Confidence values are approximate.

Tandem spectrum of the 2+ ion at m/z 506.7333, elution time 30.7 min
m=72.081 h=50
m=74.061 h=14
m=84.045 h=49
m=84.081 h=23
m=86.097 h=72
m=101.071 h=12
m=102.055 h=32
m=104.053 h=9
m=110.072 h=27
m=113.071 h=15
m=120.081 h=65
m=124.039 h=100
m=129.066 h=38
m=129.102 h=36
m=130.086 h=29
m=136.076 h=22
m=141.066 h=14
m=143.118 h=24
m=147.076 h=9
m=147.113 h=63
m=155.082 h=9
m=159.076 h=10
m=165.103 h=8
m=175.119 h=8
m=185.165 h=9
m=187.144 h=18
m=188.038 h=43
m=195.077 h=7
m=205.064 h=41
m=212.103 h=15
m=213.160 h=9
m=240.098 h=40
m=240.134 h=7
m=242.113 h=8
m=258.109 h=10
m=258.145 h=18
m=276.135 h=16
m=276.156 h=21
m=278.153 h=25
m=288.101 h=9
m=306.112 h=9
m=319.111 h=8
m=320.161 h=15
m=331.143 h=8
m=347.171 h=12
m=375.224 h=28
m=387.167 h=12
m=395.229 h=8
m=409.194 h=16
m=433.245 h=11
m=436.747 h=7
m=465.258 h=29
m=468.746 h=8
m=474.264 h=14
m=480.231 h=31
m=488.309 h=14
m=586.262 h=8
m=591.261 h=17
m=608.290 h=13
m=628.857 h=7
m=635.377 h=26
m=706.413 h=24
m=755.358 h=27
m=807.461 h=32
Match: EQFQAMMK (0.99)
Modifications: none | Formula: C43H69N11O13S2 | Monoisotopic mass: 1011.4518 Da | Precursor mass error: +0.3 ppm | Bond coverage: 6 of 7 | Protein match: peptidylprolyl isomerase (H16_A1514, Q0KBH5) | Protein positions: 248-255 | Organism: Cupriavidus necator | Precursor neutral mass: 1011.452 Da | Residues whose order the peaks leave open: E1-Q2
Annotated peaks: E-H2O immonium at 84.045; K-NH3 immonium at 84.081; Q immonium at 101.071; a1 at 102.055; M immonium at 104.053; F immonium at 120.081; y1-H2O at 129.102; y1-NH3 at 130.086; y1 at 147.113; b2-H2O at 240.098; b2 at 258.109; y2 at 278.153; int QAM at 331.143; int FQA at 347.171; b3-H2O at 387.167; y3 at 409.194; y4 at 480.231; b5-H2O at 586.262; y5-NH3 at 591.261; y5 at 608.290; y6 at 755.358
Further peaks fit a co-eluting peptide: GM(+15.99)TAFIVEK (2+), giving b2 at 205.064; y2 at 276.156; b3 at 306.112; y3 at 375.224; y4 at 488.309; y5 at 635.377; y6 at 706.413; y7 at 807.461

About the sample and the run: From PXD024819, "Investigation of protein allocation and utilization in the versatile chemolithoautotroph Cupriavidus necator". In terms of species, the sample is from Cupriavidus necator H16. The sample: strain: H16 (DSM 428); genome: GCA_000009285.2; material: whole cells; setting: chemostat steady state; medium: minimal medium, ammonium limitation (fructose carbon source); dilution rate: 0.20 per hour. The digestion used trypsin. These are HCD spectra acquired on Q Exactive HF.